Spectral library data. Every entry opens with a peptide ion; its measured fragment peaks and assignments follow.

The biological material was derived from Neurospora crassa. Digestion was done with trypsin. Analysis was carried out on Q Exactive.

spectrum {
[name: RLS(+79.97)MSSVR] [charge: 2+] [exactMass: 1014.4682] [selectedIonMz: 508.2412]
m/e,Intensity,label
110.072,2,
112.088,13,imm(R-NH3)
115.087,7,
116.071,5,
120.081,7,
129.067,2,
129.103,11,
130.087,7,
136.076,5,
138.092,4,
140.082,3,
142.098,2,
147.113,10,
155.119,3,
157.061,3,
157.109,7,y1-H2O
158.093,13,y1-NH3
159.113,1,
167.082,3,
175.119,42,y1
183.113,11,
183.150,3,
208.064,8,
210.125,2,
221.130,1,
225.172,6,
242.151,7,
242.198,2,a2
253.168,2,b2-NH3
257.162,4,y2-NH3
270.193,6,b2
294.182,5,
302.692,4,
303.177,4,
339.213,8,b3-H3PO4
361.220,2,y3
420.229,3,
427.252,4,
429.731,2,
435.738,4,
441.737,3,
444.249,5,
450.249,9,
450.742,25,
459.253,100,parent-H3PO4++
468.259,32,
470.258,2,b4-H3PO4
514.268,7,
515.264,5,
531.295,4,
539.278,2,
549.306,9,
579.292,6,y5
616.328,5,
626.312,6,
627.302,2,
644.318,11,b6-H3PO4
648.313,9,y6-H3PO4
698.370,2,
715.395,10,
741.391,3,
743.392,5,b7-H3PO4
761.398,9,y7-H3PO4
858.446,2,
}
Reliability: 0.98

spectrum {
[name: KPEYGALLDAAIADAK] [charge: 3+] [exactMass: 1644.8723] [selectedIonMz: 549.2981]
m/e,Intensity,label
110.072,100,
112.088,10,
115.087,17,
120.081,47,
123.045,12,
129.103,83,y1-H2O
130.087,17,y1-NH3
136.076,21,imm(Y)
141.102,16,
143.118,10,
147.113,28,y1
157.134,13,
158.094,9,
159.077,15,
169.098,9,b3-H2O++
173.129,9,
175.119,69,
179.107,8,
183.150,11,
184.074,42,
185.092,34,
185.130,8,
187.071,15,
195.089,8,
199.181,8,
201.124,21,y2-NH3
209.140,12,
211.145,8,
213.088,21,
213.113,15,
218.150,42,y2
225.099,9,
226.155,12,b2
227.102,14,
229.118,16,
237.135,16,
258.109,24,DAA internal
300.155,13,LDA internal
302.693,23,
333.177,18,y3
369.192,9,
371.193,10,LDAA internal
387.204,10,
389.216,9,
404.215,32,y4
440.238,19,
480.263,10,
517.299,26,y5
518.228,9,PEYGA internal
577.324,22,
588.339,18,y6
636.319,9,
642.300,11,
646.320,39,b6
659.361,18,
668.355,21,
677.362,11,
700.406,13,
727.412,16,
731.406,9,a7
759.409,41,b7
774.399,18,y8
798.448,11,
805.374,14,
}
Reliability: 0.99

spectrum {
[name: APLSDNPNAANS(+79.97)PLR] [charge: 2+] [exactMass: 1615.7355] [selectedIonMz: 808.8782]
m/e,Intensity,label
101.071,11,
102.056,9,
110.072,11,
112.051,61,
115.087,8,
129.103,39,
130.087,9,
136.062,100,
141.102,39,a2
147.113,9,
152.057,49,
157.097,9,
167.082,15,
169.097,56,b2
169.133,16,
171.113,9,
173.093,8,
175.119,48,y1
180.102,11,
183.149,23,
185.092,13,
195.077,10,
199.108,10,
204.135,14,
207.563,11,
211.144,16,
212.104,7,
217.138,8,
226.120,19,
227.102,12,
238.119,8,
244.166,9,
256.130,8,
258.109,8,
282.182,8,b3
283.082,10,
298.178,11,PLS internal
302.720,7,
312.050,23,
330.061,24,
354.179,8,PNAA internal
385.256,39,y3
395.196,9,
413.205,20,PLSD internal
416.215,9,
431.235,8,
484.242,9,b5
488.747,8,
541.262,14,
568.320,7,y5-H3PO4
581.269,9,
617.337,17,
639.360,11,y6-H3PO4
710.410,11,
730.418,10,
758.861,14,
759.363,32,
760.384,10,
921.491,37,y9-H3PO4
939.502,9,
955.535,14,
1019.472,14,y9
1035.534,13,y10-H3PO4
1237.577,11,
}
Reliability: 0.99

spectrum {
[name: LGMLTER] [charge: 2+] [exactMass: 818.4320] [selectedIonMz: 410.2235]
m/e,Intensity,label
101.072,9,
102.056,8,imm(E)
104.053,37,imm(M)
110.072,31,
112.087,16,imm(R-NH3)
113.071,7,
115.087,16,
116.071,7,
120.081,75,
125.000,11,
125.108,6,
129.066,7,
129.103,36,
130.087,11,
135.081,21,
136.062,13,
136.076,14,
142.123,23,
143.118,11,a2
147.113,19,
152.107,11,
157.109,6,y1-H2O
158.093,19,y1-NH3
169.134,9,
171.114,11,b2
173.129,8,
174.055,6,
175.090,10,
175.119,100,y1
184.073,16,
187.144,29,
191.118,6,
197.129,8,
215.140,13,
217.137,7,
221.130,8,
227.133,6,
244.140,7,
244.166,7,
302.686,13,
302.729,8,
311.693,7,
371.206,6,
372.200,6,
382.182,6,
388.233,10,
393.225,8,
400.195,10,
405.208,16,y3
459.267,32,
471.272,6,
487.263,20,
499.262,6,
518.294,20,y4
522.783,14,
560.314,12,
603.364,7,
606.337,46,
617.365,9,
649.334,12,y5
673.364,13,
688.402,9,
706.355,37,y6
707.379,30,
}
Reliability: 0.99

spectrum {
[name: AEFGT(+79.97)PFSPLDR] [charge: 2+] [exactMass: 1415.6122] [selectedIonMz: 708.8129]
m/e,Intensity,label
101.072,18,
102.055,25,imm(E)
110.072,20,
112.051,21,
112.087,14,imm(R-NH3)
115.087,14,
120.081,100,imm(F)
129.103,48,
130.087,16,
133.087,29,
136.062,28,
136.076,25,
147.113,19,
152.057,36,
153.103,11,
155.082,21,
157.098,15,
158.061,14,
158.092,20,y1-NH3
167.082,17,
169.134,15,
171.114,13,
173.093,40,a2
173.129,18,
175.087,79,
175.119,100,y1
181.097,17,
183.149,18,
184.073,21,
185.093,12,
187.108,24,
197.129,13,
201.088,48,b2
201.122,15,
210.025,14,
212.103,11,
226.118,12,
238.119,15,
244.166,25,
255.145,13,
272.172,11,
280.166,11,
288.135,41,
302.705,21,
312.049,11,
328.166,17,
338.183,18,
380.992,11,
457.741,18,y8-H3PO4++
461.181,12,
486.253,27,y9-H3PO4++
500.285,35,y4
587.315,39,y5
653.287,19,
660.345,11,
734.389,25,y6
735.382,14,
766.378,11,
780.389,13,
783.396,33,
831.437,70,y7
844.439,13,
971.502,23,y9-H3PO4
1118.555,11,y10-H3PO4
}
Reliability: 0.99